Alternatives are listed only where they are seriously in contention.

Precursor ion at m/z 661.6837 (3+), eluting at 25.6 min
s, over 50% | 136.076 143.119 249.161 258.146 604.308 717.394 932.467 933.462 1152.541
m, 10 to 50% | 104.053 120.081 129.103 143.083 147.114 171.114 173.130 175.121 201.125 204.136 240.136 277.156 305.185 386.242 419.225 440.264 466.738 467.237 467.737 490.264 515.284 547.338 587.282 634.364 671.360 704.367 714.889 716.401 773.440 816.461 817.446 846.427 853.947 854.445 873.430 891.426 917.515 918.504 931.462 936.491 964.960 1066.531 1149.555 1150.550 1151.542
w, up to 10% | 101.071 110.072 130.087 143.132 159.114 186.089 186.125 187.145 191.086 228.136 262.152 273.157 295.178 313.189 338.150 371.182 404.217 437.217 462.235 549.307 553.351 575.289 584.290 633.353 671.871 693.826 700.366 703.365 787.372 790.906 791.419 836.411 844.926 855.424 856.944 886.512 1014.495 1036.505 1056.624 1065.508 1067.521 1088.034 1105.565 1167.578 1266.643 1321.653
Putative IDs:
  LYSGKIESGMTVLNANTGK: near certain, 99%
PTMs: none
Molecular formula: C85H143N23O29S
Mass error: +7.6 ppm
Intensity explained: 40%
Backbone bonds with an ion: 13 of 18
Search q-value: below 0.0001
Observed mass: 1982.029 Da
Residues whose order the peaks leave open: L1-Y2, S3-K5, E7-S8, G9-M10
Labelled peaks: {"imm(M)": 104.053, "y1-H2O+": 129.103, "y1-NH3+": 130.087, "imm(Y)": 136.076, "y1+": 147.114, "y2-H2O+": 186.125, "y2+": 204.136, "a2+": 249.161, "int(SGK)": 273.157, "b2+": 277.156, "y3+": 305.185, "int(SGKI)": 386.242, "y4+": 419.225, "y5+": 490.264, "b5+": 549.307, "b11-H2O++": 575.289, "b11++": 584.290, "y6-NH3+": 587.282, "y6+": 604.308, "y7-NH3+": 700.366, "y7+": 717.394, "y8+": 816.461, "y17++": 853.947, "y17++ isotope": 854.445, "y9+": 917.515, "b10+": 1066.531, "y11+": 1105.565, "b11-NH3+": 1150.550, "b11+": 1167.578, "b12+": 1266.643, "y13+": 1321.653}
Another precursor seems to contribute: AVSMPMAEVAADK/2 at m/z 660.32, with b2+ 171.114, b3+ 258.146, y4+ 404.217, y7+ 703.365, y9+ 931.462

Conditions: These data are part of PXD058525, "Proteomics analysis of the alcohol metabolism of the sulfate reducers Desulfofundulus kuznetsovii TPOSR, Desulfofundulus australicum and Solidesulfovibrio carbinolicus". Mid-exponential cells pelleted, sonicated, reduced (DTT), urea-denatured, acrylamide-alkylated, protein aggregation capture on magnetic beads, on-bead trypsin digestion, C8 cleanup; label-free nLC-MS/MS on Orbitrap Exploris 480. Sample details: material: cells; genotype: wild type; treatment: electron donor: methanol; dose: 20 mM; medium: sulfate basal medium with cobalt and vitamin B12; time: mid-exponential phase. The proteins underwent trypsin digestion. Instrument: Orbitrap Exploris 480 (fragmentation by HCD).